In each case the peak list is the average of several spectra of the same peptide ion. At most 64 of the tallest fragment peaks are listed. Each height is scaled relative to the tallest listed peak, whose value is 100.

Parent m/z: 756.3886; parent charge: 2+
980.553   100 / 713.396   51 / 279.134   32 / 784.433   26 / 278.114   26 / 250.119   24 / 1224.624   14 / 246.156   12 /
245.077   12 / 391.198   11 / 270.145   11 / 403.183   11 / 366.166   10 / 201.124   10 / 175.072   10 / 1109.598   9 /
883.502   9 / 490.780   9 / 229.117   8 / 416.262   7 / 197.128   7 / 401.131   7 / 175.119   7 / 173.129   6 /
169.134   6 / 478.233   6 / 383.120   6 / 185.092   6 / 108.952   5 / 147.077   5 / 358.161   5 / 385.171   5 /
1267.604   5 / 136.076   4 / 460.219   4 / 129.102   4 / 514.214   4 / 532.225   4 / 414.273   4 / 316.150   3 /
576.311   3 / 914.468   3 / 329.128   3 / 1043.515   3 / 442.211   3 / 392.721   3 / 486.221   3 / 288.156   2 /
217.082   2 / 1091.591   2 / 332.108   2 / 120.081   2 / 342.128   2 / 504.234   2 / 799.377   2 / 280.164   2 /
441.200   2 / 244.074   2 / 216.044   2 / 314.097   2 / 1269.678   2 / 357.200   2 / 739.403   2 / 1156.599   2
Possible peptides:
#1 SSIDEPVAPAEGIAR (prob. 99%)
Mods: none
Formula: C64H106N18O24
Monoisotopic mass: 1510.7627 Da
Cleavages seen: 10 of 14
Source protein: Isoaspartyl dipeptidase (iadA, P39377)
Species: Escherichia coli
Order taken from the database: P9-E11, G12-I13
Fragment matches:
147.077  a2
169.134  int(PV-CO)
173.129  int(SI-CO)
175.072  b2
175.119  y1
197.128  int(PV)
201.124  int(SI)
217.082  int(DE-CO)
229.117  int(ID)
245.077  int(DE)
246.156  y2
270.145  b3-H2O
288.156  b3
316.150  int(SID)
342.128  int(DEP)
357.200  y7 2+
358.161  int(IDE)
385.171  b4-H2O
392.721  y8 2+
403.183  b4
416.262  y4
441.200  int(DEPV)
490.780  y10 2+
504.234  a5
514.214  b5-H2O
532.225  b5
713.396  y7
784.433  y8
799.377  b8
883.502  y9
980.553  y10
1091.591  y11-H2O
1109.598  y11
1224.624  y12

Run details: The sample comes from Escherichia coli. The method of fragmentation was HCD.